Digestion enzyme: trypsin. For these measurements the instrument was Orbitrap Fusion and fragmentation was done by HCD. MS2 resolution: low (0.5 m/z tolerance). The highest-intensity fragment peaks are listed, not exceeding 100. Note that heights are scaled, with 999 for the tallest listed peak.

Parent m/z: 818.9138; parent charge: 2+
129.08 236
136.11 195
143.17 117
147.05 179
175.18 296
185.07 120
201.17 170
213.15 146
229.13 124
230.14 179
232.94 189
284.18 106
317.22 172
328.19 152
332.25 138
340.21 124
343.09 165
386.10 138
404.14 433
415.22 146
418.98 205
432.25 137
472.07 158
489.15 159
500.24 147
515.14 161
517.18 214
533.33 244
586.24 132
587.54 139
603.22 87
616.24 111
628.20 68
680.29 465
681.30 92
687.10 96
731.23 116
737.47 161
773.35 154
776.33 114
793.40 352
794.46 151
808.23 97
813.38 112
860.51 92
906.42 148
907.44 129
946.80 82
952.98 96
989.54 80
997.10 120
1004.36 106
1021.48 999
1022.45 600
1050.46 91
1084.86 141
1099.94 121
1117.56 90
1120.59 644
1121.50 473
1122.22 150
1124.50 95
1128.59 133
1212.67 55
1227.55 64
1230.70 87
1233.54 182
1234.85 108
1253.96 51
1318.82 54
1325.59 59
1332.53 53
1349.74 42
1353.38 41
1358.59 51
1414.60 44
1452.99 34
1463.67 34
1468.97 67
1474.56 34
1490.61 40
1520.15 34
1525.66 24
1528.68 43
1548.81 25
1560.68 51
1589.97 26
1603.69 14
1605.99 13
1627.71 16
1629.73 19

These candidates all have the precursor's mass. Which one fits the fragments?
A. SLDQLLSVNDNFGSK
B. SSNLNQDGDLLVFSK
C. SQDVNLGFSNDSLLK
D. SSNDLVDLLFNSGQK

D

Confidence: 0.99
Peak identities: 129.08 (y(1)-18); 147.05 (y(1) or a(2)); 175.18 (b(2)); 332.25 (y(3)); 386.10 (b(4)-18); 404.14 (b(4)); 489.15 (a(5)); 500.24 (b(5)-17); 515.14 (y(5)-18); 517.18 (b(5)); 533.33 (y(5)); 616.24 (b(6)); 680.29 (y(6)); 681.30 (y(6)+i); 731.23 (b(7)); 776.33 (y(7)-17); 793.40 (y(7)); 794.46 (y(7)+i); 906.42 (y(8)); 1021.48 (y(9)); 1022.45 (y(9)+i); 1120.59 (y(10)); 1121.50 (y(10)+i); 1233.54 (y(11)); 1490.61 (b(14))